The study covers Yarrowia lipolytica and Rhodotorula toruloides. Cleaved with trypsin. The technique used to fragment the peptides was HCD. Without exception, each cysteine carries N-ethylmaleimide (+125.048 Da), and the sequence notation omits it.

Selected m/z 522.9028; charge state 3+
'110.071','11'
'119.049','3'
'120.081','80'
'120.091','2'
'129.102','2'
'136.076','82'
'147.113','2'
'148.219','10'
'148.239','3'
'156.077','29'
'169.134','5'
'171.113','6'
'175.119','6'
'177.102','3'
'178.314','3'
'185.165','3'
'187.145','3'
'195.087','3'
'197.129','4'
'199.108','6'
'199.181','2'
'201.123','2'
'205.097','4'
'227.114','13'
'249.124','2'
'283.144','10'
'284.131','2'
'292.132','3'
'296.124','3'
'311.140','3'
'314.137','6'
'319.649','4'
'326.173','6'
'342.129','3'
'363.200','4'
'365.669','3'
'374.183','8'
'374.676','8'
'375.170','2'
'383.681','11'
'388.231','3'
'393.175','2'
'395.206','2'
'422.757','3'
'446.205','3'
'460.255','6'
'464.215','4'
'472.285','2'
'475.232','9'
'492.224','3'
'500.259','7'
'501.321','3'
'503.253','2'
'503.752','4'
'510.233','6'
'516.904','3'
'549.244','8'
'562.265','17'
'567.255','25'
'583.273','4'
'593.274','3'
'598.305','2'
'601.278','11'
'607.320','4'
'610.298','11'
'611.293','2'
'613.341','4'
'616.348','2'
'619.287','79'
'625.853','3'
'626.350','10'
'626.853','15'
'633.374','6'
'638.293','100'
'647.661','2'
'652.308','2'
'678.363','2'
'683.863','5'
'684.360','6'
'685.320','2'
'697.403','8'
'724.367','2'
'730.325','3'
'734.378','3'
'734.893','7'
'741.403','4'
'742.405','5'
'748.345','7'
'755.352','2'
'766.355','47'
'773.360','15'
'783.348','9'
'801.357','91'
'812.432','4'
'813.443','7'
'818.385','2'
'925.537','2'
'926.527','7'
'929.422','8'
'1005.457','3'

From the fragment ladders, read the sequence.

Precursor m/z = 522.9028, charge = 3+, neutral mass = 1565.687 Da.

y-ion series, C-terminus onward, starting at 19.018 (water plus a proton):
y1 156.077: +137.059 = H
y2 227.114: +71.037 = A
y3 374.183: +147.069 = F
y4 475.232: +101.049 = T
y5 562.265: +87.033 = S
y6 619.287: +57.022 = G
y7 766.355: +147.068 = F
y8 929.422: +163.067 = Y
Going from the last y ion to the whole peptide (MH+): 637.27 = a gap, left open

With a proton (1.007) as the starting point, the b ladder from the N-terminus reads:
b2 195.087: +194.080 = a gap consistent with G + H
b4 395.206: +200.119 = a gap consistent with L/I + S, or T + V
b5 510.233: +115.027 = D
b6 567.255: +57.022 = G
b7 638.293: +71.038 = A
b8 801.357: +163.064 = Y

These steps get as far as [194.080 Da][200.119 Da]DGAYFGSTFAH, leaving the gaps open.

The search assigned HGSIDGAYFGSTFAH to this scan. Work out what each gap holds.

The gap of 194.080 is HG, calculated 194.080.
The gap of 200.119 is SI, calculated 200.116.
Its calculated mass is 1565.690 Da, and the precursor gives 1565.687.

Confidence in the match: confident, 99%
Peak assignments:
* 638.293 = b7
* 801.357 = b8
* 136.076 = immonium Y
* 120.081 = immonium F
* 619.287 = y6
* 766.355 = y7
* 156.077 = y1
* 567.255 = b6
* 562.265 = y5
* 773.360 = a8
* 227.114 = y2
* 383.681 = y7^2
* 601.278 = y6-H2O
* 610.298 = a7
* 110.071 = immonium H
* 283.144 = internal YF-CO
* 783.348 = b8-H2O
* 475.232 = y4
* 374.183 = y3
* 929.422 = y8
* 549.244 = b6-H2O
* 374.676 = y7-H2O^2
* 748.345 = y7-H2O
* 510.233 = b5
* 205.097 = internal FG
* 319.649 = b7^2
* 492.224 = b5-H2O
* 516.904 = parent-H2O^3
* 311.140 = internal YF
* 195.087 = b2
* 177.102 = internal FG-CO
* 292.132 = internal GAY
* 284.131 = b6^2
* 249.124 = internal TF
* 395.206 = b4
* 201.123 = internal SI